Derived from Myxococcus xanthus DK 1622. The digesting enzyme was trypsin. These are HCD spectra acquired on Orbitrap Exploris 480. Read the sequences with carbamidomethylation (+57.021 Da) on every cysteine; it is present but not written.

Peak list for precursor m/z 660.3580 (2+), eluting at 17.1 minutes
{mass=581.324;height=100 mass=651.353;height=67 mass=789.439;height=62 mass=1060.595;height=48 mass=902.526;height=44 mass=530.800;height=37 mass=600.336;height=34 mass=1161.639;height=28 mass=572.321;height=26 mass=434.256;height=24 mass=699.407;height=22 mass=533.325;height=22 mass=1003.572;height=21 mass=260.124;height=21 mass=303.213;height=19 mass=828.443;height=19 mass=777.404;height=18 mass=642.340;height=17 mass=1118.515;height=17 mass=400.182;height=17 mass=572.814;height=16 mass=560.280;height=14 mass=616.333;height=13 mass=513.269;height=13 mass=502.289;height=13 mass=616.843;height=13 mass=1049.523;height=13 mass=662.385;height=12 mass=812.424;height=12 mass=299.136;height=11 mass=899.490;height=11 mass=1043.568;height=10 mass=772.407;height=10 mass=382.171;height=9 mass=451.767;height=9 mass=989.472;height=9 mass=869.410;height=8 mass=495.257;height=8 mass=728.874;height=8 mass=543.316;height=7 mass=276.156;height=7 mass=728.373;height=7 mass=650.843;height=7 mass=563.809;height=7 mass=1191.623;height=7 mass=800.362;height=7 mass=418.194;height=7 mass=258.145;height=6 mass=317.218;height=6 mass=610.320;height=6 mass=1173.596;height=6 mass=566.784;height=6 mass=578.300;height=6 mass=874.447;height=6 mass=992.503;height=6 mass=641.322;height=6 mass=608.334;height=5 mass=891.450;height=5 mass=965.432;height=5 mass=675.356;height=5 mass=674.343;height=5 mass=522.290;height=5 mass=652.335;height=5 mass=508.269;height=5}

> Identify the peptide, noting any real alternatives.
- SATGTLQQVMRK - 99%

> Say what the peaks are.
260.124 -> b3, 299.136 -> b4-H2O, 303.213 -> y2, 400.182 -> b5-H2O, 418.194 -> b5, 434.256 -> y3, 451.767 -> y7²⁺, 502.289 -> y8²⁺, 513.269 -> b6-H2O, 522.290 -> y9-NH3²⁺, 530.800 -> y9²⁺, 533.325 -> y4, 572.321 -> y10-H2O²⁺, 572.814 -> y10-NH3²⁺, 578.300 -> b11-H2O²⁺, 581.324 -> y10²⁺, 608.334 -> y11-NH3²⁺, 616.843 -> y11²⁺, 641.322 -> b7-H2O, 651.353 -> prec-H2O²⁺, 772.407 -> y6-NH3, 789.439 -> y6, 902.526 -> y7, 1003.572 -> y8, 1043.568 -> y9-NH3, 1060.595 -> y9, 1161.639 -> y10, 1173.596 -> b11
Probable co-eluting peptide: EGPNKYECTAEVGPEGIK [z=3] - 317.218 -> y3, 543.316 -> y5, 600.336 -> y6, 699.407 -> y7, 828.443 -> y8, 899.490 -> y9